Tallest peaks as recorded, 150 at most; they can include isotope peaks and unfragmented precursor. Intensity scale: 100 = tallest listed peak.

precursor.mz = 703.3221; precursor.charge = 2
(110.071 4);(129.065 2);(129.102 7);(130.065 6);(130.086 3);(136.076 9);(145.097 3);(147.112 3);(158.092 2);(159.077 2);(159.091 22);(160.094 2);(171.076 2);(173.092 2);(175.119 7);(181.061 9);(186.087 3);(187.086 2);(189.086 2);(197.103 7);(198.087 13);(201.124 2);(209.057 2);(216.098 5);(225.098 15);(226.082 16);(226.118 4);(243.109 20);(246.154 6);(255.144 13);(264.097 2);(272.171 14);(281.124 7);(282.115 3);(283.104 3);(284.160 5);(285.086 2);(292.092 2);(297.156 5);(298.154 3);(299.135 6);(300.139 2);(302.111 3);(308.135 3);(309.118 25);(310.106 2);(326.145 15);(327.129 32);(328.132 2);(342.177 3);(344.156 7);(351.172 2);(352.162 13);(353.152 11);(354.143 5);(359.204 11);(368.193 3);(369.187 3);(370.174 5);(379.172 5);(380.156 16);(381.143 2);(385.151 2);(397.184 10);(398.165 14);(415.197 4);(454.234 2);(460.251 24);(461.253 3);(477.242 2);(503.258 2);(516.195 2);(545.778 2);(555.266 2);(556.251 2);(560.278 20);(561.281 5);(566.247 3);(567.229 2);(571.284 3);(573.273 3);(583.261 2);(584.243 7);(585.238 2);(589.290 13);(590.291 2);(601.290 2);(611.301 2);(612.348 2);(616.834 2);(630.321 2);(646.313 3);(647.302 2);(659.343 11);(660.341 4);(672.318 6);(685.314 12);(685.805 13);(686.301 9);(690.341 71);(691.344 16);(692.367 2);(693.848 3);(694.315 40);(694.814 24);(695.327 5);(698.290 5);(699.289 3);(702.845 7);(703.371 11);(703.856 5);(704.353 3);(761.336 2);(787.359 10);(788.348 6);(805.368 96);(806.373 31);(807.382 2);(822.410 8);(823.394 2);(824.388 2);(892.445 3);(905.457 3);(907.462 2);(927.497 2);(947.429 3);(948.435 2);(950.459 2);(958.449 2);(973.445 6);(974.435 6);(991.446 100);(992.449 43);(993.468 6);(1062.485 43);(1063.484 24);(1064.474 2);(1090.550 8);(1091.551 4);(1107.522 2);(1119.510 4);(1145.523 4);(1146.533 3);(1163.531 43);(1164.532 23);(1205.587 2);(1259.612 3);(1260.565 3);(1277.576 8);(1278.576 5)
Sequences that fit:
- QNTAWDTETSPR (prob. 99%)
Elemental formula: C58H88N18O23
Monoisotopic mass: 1404.6270 Da
Error: +1.9 ppm
Bond coverage: 11 of 11
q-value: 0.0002
Source protein: Trinucleotide repeat-containing gene 6A protein (Tnrc6a, Q3UHK8)
Protein positions: 715-726
Observed mass: 1404.630 Da
Explained peaks: {"145.097": "internal-TA-CO", "158.092": "y1-NH3", "159.091": "W immonium", "160.094": "W immonium 13C", "171.076": "internal-TS-H2O", "173.092": "internal-TA", "175.119": "y1", "189.086": "internal-TS", "198.087": "internal-NT-H2O", "216.098": "internal-NT", "225.098": "b2-H2O", "226.082": "b2-NH3", "243.109": "b2", "255.144": "y2-NH3", "272.171": "y2", "302.111": "internal-WD", "326.145": "b3-H2O", "327.129": "b3-NH3", "328.132": "b3-NH3 13C", "342.177": "y3-NH3", "344.156": "b3", "359.204": "y3", "397.184": "b4-H2O", "398.165": "b4-NH3", "415.197": "b4", "460.251": "y4", "461.253": "y4 13C", "571.284": "y5-H2O", "583.261": "b5-H2O", "584.243": "b5-NH3", "589.290": "y5", "590.291": "y5 13C", "690.341": "y6", "691.344": "y6 13C", "694.315": "prec-H2O^2+", "694.814": "prec-H2O^2+ 13C", "698.290": "b6-H2O", "699.289": "b6-H2O 13C", "787.359": "y7-H2O", "788.348": "y7-NH3", "805.368": "y7", "806.373": "y7 13C", "807.382": "y7 13C2", "973.445": "y8-H2O", "991.446": "y8", "992.449": "y8 13C", "1062.485": "y9", "1063.484": "y9 13C", "1145.523": "y10-H2O", "1146.533": "y10-H2O 13C", "1163.531": "y10", "1164.532": "y10 13C", "1277.576": "y11", "1278.576": "y11 13C"}

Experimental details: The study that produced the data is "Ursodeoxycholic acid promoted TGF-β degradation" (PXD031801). The sample analysed here came from Mus musculus. Conditions of this sample: strain: HEK293T; material: immunoprecipitate from cells. Protein digestion was performed with trypsin. Precursors were fragmented using HCD; instrument: Orbitrap Fusion Lumos.